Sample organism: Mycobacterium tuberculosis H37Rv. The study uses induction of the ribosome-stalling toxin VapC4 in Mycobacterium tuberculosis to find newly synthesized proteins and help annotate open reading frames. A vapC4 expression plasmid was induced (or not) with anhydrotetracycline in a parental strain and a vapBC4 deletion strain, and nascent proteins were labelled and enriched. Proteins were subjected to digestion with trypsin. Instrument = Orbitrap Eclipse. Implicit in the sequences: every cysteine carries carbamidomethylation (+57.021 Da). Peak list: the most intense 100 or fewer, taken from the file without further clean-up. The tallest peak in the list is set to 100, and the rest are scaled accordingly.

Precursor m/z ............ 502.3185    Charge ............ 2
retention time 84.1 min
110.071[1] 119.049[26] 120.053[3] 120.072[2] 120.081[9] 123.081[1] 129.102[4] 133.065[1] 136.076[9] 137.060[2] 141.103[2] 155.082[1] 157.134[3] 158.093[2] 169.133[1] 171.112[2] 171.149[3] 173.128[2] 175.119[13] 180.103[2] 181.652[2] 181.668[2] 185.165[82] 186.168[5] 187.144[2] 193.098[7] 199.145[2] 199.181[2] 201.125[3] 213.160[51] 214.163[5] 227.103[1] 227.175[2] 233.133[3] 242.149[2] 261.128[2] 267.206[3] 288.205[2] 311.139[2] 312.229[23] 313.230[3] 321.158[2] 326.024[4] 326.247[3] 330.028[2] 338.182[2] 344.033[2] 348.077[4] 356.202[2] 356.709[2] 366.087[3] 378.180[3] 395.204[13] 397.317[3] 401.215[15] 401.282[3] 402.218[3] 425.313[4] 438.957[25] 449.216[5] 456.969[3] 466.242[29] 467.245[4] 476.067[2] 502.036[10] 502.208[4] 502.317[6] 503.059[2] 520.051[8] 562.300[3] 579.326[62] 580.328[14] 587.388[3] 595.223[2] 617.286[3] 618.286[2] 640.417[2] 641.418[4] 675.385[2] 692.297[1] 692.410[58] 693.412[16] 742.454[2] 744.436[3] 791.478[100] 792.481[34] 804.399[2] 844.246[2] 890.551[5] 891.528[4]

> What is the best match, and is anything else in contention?
LVVIIAGYR
Probability correct: 0.99
Competing matches: none

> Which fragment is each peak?
imm(Y) = 136.076; y1-NH3 = 158.093; int VV-CO = 171.149; y1 = 175.119; a2 = 185.165; a2 M+1 = 186.168; int VV = 199.145; int II-CO = 199.181; b2 = 213.160; b2 M+1 = 214.163; int II = 227.175; int IAG = 242.149; b3 = 312.229; b3 M+1 = 313.230; y2-NH3 = 321.158; int VII = 326.247; y2 = 338.182; y3-NH3 = 378.180; y3 = 395.204; a4 = 397.317; b4 = 425.313; y4-NH3 = 449.216; y4 = 466.242; y4 M+1 = 467.245; p 2+ = 502.317; y5-NH3 = 562.300; y5 = 579.326; y5 M+1 = 580.328; y6-NH3 = 675.385; y6 = 692.410; y6 M+1 = 693.412; y7 = 791.478; y7 M+1 = 792.481; y8 = 890.551